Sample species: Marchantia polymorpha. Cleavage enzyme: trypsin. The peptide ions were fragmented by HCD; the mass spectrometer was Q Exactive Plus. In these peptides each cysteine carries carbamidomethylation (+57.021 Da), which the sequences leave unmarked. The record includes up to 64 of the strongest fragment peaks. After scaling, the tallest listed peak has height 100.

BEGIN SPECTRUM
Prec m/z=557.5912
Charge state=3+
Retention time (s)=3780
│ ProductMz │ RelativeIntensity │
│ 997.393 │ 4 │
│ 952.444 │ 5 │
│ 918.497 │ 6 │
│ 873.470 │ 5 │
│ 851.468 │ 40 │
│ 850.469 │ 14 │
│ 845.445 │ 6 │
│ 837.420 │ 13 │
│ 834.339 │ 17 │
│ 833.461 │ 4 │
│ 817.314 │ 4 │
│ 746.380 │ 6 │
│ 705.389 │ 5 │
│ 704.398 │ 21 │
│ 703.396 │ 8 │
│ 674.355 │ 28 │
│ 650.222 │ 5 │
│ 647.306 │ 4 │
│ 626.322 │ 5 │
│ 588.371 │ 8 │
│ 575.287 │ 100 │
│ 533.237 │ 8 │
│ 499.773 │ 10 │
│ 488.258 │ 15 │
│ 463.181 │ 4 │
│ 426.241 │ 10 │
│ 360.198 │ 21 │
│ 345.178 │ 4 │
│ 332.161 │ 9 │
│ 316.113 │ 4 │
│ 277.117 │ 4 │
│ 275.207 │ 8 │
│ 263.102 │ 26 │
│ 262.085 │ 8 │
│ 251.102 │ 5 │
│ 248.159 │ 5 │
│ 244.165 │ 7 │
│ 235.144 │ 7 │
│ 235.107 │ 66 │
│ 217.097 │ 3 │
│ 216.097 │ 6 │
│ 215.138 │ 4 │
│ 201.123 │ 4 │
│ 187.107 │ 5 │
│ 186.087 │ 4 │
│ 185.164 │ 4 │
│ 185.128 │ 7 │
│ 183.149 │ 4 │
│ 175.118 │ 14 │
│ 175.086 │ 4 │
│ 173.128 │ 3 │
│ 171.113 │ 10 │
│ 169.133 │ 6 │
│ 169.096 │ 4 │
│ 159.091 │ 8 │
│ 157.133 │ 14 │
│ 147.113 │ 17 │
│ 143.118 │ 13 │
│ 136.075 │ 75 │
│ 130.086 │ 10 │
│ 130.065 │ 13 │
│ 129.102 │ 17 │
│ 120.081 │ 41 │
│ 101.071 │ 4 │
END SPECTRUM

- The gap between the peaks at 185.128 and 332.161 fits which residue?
  A difference of 147.033 is observed; it matches methionine (M) with oxidation, residue mass 147.035.

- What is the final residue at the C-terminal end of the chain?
  Arginine, i.e. R.

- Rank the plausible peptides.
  {"AIM(+15.99)NSWDYVSQGQR": "high"}

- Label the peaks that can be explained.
  * 101.071 = imm(Q)
* 136.075 = imm(Y)
* 157.133 = a2
* 159.091 = imm(W)
* 169.096 = int(VS-H2O)
* 175.118 = y1
* 185.128 = b2
* 186.087 = int(QG)
* 187.107 = int(VS)
* 216.097 = int(SQ)
* 262.085 = int(M(+15.99)N)
* 332.161 = b3
* 360.198 = y3
* 488.258 = y4
* 533.237 = b5
* 575.287 = y5
* 674.355 = y6
* 817.314 = b7-NH3
* 834.339 = b7
* 837.420 = y7
* 952.444 = y8
* 997.393 = b8

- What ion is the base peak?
  The ion y5 accounts for m/z 575.287: the last 5 residues (SQGQR), charge 1+.